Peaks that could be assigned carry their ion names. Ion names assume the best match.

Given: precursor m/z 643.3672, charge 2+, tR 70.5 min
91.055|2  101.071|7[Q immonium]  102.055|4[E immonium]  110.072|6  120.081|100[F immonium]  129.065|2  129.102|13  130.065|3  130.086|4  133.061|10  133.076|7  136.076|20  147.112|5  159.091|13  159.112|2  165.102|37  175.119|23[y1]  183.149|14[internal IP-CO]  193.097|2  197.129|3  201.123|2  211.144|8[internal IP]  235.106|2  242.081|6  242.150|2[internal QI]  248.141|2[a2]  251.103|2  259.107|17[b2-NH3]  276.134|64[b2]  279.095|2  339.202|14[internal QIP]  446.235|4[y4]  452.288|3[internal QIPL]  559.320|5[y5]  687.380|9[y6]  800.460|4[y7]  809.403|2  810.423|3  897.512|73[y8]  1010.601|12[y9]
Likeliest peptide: FQIPLQIAAER
Confidence: 0.99
Elemental formula: C59H96N16O16; Error: +0.6 ppm; Share of listed intensity explained: 71%; Bonds covered: 7 of 10; Neutral mass: 1284.720 Da; Order taken from the database: F1-Q2, A8-E10

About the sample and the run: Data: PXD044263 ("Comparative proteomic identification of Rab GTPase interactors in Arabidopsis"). Sample from Arabidopsis thaliana. Enzymatic digestion was performed using trypsin. Acquired on Q Exactive.